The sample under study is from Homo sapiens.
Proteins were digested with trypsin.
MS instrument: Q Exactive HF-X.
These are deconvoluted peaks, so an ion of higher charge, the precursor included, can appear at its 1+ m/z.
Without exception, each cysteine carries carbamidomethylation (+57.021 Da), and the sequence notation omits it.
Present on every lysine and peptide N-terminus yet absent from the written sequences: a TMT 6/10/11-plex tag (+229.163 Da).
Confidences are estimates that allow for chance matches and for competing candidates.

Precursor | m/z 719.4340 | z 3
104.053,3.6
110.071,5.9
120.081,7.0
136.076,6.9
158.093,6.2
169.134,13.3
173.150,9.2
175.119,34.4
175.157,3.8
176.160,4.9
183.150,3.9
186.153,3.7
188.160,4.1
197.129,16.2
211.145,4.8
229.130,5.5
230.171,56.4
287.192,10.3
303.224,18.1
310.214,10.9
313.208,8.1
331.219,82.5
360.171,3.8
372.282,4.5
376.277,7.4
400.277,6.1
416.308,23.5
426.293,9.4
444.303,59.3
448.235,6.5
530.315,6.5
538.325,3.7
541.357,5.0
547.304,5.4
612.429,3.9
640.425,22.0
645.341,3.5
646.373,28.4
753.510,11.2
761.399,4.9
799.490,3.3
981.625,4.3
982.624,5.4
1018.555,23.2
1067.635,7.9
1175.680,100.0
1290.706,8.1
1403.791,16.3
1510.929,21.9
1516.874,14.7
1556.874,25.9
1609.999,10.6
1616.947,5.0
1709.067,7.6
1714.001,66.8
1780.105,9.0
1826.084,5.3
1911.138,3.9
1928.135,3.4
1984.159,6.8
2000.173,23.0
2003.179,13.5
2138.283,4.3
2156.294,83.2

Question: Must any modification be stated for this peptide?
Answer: No, there is none to report.

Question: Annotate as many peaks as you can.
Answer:
y1	175.12
y4	448.24
y5	547.30
y6	646.37
y7	761.40
y9	1175.68
y10	1290.71
y11	1403.79
y12	1516.87
y15	1826.08
b1	331.22
b2	444.30
b3	541.36
b4	640.43
b5	753.51
b7	981.63
b10	1510.93
b11	1610.00
b12	1709.07
b13	1780.11
b14	1911.14
y1-NH3	158.09
y2-NH3	229.13
y3-NH3	360.17
b2-H2O	426.29
a1	303.22
a2	416.31
a4	612.43
precursor	2156.29
internal-PV-CO	169.13
internal-IP-CO	183.15
internal-PV	197.13
internal-IP	211.15
internal-IPV	310.21
internal-DGK	530.32
internal-PVILD	538.33
internal-DGKD	645.34
imm. M	104.05
tag ion	230.17

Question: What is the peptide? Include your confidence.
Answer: TIPVILDGKDVVAMAR
Match confidence: 99%